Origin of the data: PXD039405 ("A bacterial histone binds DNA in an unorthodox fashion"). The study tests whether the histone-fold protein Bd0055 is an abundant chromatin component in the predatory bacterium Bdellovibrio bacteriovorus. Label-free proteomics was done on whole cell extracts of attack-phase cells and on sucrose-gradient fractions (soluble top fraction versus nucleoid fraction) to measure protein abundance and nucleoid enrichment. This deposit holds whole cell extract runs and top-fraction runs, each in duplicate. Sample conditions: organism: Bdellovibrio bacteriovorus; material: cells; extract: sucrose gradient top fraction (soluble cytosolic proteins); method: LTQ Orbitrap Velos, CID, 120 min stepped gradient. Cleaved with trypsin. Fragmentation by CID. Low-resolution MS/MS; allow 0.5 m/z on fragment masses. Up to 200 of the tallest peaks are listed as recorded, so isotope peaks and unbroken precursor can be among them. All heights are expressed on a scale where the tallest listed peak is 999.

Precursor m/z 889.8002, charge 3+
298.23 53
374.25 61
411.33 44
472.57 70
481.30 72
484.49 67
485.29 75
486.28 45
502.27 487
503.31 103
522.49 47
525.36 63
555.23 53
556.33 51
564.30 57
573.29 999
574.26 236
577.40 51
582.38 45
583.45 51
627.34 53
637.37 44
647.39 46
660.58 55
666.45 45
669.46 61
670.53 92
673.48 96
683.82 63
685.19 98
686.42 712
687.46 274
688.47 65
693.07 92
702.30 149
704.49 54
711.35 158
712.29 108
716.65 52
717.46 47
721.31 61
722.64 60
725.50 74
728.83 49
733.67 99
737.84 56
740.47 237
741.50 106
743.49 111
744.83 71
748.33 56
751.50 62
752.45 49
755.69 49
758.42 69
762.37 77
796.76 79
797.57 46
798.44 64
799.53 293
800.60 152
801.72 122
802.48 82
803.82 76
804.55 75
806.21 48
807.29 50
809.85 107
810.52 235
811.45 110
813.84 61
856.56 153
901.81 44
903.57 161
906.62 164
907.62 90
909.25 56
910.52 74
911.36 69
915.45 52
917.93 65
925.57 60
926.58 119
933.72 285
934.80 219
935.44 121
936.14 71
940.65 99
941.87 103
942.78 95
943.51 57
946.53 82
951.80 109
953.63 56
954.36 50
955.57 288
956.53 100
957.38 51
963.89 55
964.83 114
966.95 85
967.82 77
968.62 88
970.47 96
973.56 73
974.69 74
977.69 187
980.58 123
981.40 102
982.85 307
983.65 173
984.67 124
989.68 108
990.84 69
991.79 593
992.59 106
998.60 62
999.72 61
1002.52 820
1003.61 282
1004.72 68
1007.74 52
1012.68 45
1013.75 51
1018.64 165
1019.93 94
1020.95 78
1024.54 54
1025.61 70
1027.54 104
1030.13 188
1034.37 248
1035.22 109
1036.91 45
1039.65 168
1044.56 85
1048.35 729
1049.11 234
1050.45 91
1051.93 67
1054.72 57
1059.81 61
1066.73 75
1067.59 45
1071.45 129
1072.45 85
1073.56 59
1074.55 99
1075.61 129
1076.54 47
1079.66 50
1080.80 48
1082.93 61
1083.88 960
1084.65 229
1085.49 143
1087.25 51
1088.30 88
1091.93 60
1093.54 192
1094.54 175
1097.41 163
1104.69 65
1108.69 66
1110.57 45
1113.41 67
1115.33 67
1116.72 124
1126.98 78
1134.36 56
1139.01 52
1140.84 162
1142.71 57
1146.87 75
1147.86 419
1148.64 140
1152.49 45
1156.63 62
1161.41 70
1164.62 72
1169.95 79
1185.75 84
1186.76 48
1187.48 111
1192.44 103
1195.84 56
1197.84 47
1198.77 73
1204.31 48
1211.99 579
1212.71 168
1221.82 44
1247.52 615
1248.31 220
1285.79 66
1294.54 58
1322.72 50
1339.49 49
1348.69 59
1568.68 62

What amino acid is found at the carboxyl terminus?
Arginine, written R.

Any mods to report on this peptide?
No, none.

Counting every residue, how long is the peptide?
Its length is 24 residues.

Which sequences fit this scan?
- SKNPEAIYVPGYYTEVGLIAQQAR (prob. 0.99)

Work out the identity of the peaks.
y3 374.25
y4 502.27
y4 M+1 503.31
y5 573.29
y5 M+1 574.26
b6 627.34
y6 686.42
y6 M+1 687.46
b7 740.47
b7 M+1 741.50
y7 799.53
y7 M+1 800.60
y8 856.56
b8 903.57
b16++ 906.62
b17++ 935.44
y9 955.57
y9 M+1 956.53
y17++ 964.83
b18++ 991.79
b9 1002.52
b9 M+1 1003.61
b19++ 1048.35
b20-H2O++ 1074.55
b20++ 1083.88
y10 1084.65
y10 M+1 1085.49
b21++ 1147.86
b11 1156.63
y11 1185.75
y11 M+1 1186.76
b22++ 1211.99
b23++ 1247.52
y12 1348.69

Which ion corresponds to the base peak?
The ion y5 accounts for m/z 573.29: the last 5 residues (AQQAR), charge 1+.

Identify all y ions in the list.
y3, y4, y5, y6, y7, y8, y9, y10, y11, y12 and y17.